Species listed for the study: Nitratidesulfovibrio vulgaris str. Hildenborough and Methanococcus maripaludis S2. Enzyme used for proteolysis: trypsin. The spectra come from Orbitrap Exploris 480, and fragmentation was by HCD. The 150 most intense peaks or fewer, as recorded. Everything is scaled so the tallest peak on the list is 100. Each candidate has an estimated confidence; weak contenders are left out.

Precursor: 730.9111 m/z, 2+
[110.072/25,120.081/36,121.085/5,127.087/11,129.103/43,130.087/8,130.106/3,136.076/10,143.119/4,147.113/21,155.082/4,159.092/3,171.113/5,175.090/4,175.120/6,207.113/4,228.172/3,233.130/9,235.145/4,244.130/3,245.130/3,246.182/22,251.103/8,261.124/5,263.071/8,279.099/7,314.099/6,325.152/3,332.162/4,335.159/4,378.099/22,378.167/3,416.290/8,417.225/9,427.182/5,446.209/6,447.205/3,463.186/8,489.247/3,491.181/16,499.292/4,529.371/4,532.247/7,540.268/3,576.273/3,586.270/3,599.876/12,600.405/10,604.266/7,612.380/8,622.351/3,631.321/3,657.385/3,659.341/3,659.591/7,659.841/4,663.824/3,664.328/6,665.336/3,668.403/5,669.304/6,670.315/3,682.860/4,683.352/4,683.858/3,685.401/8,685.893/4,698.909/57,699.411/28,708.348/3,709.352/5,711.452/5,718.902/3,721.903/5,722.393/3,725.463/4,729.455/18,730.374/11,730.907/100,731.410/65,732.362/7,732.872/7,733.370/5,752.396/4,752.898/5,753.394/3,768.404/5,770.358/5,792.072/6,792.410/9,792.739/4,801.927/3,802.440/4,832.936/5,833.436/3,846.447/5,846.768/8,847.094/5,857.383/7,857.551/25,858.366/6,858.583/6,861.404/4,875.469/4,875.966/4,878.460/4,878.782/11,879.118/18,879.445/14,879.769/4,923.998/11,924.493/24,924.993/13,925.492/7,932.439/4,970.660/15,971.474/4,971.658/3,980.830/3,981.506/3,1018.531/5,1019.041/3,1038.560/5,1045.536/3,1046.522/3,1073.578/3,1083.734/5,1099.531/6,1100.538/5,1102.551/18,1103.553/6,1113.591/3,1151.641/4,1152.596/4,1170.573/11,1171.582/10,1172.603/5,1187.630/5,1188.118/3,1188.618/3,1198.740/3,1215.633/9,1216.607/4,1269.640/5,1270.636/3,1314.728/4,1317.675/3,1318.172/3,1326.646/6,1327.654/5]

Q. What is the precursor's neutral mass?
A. 1459.808 Da, where the mass equals 2 times (m/z − 1.00728).

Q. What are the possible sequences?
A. {"M[+15.9949]DDLLKEALGIVK": 0.99}

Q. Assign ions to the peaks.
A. 129.103 y1-H2O, 130.087 y1-NH3, 130.106 y1-H2O+i, 147.113 y1, 228.172 y2-H2O, 246.182 y2, 263.071 b2, 314.099 b3-CH4SO, 378.099 b3, 416.290 y4, 427.182 b4-CH4SO, 463.186 a4, 491.181 b4, 529.371 y5, 540.268 b5-CH4SO, 576.273 a5, 599.876 y11(2+), 600.405 y6, 604.266 b5, 657.385 y12(2+), 698.909 precursor-CH4SO(2+), 699.411 precursor-CH4SO(2+)+i, 721.903 precursor-H2O(2+), 722.393 precursor-NH3(2+), 730.907 precursor(2+), 731.410 precursor(2+)+i, 857.551 y8, 861.404 b7, 932.439 b8, 1045.536 b9, 1102.551 b10, 1103.553 b10+i, 1151.641 b11-CH4SO, 1198.740 y11, 1215.633 b11
Likely co-fragmented peptide: AMKDYVASFPYAAIARDQLAHGVAELSTHDNQR [z=5] - 175.120 y1, 417.225 y3, 446.209 b4, 532.247 y4, 770.358 y6, 1326.646 y12